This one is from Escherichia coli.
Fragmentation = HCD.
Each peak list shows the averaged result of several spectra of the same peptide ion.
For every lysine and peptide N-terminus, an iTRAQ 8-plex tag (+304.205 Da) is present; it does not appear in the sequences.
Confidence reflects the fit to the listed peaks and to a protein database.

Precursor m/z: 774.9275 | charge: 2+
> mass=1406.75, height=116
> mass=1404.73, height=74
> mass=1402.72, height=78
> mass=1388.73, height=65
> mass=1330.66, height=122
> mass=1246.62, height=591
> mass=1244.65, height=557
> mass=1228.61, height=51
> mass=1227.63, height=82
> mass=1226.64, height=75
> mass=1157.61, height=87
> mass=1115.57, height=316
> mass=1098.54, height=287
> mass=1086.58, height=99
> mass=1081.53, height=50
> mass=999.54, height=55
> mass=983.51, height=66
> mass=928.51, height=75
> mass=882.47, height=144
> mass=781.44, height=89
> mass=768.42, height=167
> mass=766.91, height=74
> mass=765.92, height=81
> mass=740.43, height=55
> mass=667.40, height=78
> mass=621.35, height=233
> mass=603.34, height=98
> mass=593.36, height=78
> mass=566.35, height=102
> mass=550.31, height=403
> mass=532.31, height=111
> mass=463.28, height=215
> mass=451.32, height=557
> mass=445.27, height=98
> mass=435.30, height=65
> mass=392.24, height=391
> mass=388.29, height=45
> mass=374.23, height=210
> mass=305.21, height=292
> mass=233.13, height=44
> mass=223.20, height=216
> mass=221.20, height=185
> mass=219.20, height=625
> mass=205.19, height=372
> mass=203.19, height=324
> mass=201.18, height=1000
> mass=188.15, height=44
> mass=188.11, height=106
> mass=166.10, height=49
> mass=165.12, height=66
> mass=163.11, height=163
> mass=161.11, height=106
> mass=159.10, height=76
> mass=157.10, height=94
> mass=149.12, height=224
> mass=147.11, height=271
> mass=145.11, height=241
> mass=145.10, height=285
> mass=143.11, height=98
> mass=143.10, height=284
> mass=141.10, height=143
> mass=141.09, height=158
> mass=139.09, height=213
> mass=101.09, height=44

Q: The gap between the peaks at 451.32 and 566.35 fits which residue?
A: The step is 115.03; aspartate (D) has residue mass 115.03 and matches it.

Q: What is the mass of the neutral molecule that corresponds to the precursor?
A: The m/z less the proton mass (1.00728), all multiplied by 2, is 1547.840 Da.

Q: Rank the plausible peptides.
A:
1) SASAFNTDK | confident

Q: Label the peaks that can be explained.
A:
* 451.32 = y1
* 392.24 = b1
* 305.21 = whole tag
* 1098.54 = b8
* 621.35 = b4
* 463.28 = b2
* 768.42 = b5
* 882.47 = b6
* 532.31 = b3-H2O
* 566.35 = y2
* 1086.58 = y7
* 445.27 = b2-H2O
* 603.34 = b4-H2O
* 781.44 = y4
* 1157.61 = y8
* 765.92 = p-H2O++
* 667.40 = y3
* 593.36 = a4
* 928.51 = y5
* 983.51 = b7
* 999.54 = y6
* 740.43 = a5

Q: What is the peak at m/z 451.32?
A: What appears at m/z 451.32 is y1, namely the last residue (K), charge 1+.

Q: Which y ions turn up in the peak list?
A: y1, y2, y3, y4, y5, y6, y7 and y8.

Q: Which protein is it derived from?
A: Glutamate--tRNA ligase (gltX, P04805), residues 294 to 302.

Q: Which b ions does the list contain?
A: b1, b2, b4, b5, b6, b7 and b8.